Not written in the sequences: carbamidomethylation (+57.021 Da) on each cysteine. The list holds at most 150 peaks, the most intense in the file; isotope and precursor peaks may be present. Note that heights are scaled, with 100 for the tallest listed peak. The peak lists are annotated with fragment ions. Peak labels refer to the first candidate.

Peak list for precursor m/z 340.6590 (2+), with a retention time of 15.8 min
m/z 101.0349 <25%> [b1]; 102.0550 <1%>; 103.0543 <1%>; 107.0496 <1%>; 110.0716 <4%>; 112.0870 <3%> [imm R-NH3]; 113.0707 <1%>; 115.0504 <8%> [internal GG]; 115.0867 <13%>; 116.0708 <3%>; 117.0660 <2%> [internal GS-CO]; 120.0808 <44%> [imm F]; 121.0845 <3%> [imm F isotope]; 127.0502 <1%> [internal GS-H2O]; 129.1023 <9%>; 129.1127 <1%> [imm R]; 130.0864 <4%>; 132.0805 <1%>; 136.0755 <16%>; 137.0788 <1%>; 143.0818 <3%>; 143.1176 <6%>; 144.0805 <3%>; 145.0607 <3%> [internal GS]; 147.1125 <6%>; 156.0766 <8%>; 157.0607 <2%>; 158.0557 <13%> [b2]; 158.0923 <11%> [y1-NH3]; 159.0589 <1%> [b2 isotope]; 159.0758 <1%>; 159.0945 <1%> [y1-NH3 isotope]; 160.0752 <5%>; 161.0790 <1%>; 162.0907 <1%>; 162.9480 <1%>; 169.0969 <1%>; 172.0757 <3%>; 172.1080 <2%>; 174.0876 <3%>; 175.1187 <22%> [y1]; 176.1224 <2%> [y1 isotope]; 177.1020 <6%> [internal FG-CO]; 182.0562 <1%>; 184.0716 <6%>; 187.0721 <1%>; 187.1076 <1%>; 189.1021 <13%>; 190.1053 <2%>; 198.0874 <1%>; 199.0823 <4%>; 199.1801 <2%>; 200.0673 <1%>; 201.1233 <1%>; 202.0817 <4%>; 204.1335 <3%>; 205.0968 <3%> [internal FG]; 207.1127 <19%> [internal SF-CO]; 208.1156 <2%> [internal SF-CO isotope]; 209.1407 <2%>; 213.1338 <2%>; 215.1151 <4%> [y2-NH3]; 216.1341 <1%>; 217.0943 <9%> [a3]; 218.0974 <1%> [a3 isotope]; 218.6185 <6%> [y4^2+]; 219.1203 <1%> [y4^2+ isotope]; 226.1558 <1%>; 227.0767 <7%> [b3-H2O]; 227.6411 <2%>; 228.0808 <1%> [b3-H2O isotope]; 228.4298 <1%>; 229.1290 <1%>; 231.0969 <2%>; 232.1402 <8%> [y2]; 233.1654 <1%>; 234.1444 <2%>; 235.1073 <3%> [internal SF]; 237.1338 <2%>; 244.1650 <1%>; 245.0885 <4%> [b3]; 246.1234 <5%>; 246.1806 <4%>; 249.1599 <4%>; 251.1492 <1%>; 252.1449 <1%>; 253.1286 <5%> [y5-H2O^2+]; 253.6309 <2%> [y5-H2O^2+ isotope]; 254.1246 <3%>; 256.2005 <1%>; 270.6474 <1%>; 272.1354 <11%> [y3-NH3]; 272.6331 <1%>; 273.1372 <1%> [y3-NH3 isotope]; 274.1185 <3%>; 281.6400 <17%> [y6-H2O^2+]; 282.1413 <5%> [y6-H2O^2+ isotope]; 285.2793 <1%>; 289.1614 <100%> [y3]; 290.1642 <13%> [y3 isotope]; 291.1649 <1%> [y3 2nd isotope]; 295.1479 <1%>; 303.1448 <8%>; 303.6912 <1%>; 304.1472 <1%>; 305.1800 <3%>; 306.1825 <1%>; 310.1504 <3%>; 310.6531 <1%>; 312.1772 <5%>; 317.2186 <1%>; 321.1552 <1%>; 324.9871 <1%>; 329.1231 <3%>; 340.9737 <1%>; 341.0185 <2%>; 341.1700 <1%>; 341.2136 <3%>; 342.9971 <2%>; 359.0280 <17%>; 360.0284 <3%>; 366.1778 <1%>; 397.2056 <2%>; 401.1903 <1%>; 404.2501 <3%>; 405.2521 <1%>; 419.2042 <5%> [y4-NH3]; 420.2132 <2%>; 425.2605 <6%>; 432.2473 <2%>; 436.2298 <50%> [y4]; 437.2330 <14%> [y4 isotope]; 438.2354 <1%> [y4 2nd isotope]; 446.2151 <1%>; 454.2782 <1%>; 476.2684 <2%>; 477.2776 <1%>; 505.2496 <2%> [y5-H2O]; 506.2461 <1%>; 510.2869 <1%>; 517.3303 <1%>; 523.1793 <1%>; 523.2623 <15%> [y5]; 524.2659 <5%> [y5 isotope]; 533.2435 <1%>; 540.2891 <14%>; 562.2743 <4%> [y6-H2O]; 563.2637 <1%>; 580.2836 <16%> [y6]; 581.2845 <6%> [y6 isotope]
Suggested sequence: (+43.01)-GGSFGGR (prob. 0.90)
Molecular formula: C27H41N11O10; Precursor mass error: -0.5 ppm; Matched intensity: 63%; Cleavages seen: 6 of 6; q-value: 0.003

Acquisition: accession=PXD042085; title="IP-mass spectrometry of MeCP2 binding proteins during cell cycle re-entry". Taxonomy: Mus musculus. Sample conditions: strain: NIH3T3; material: cells; time: 9 hours. Digest: trypsin. MS/MS acquired on Q Exactive.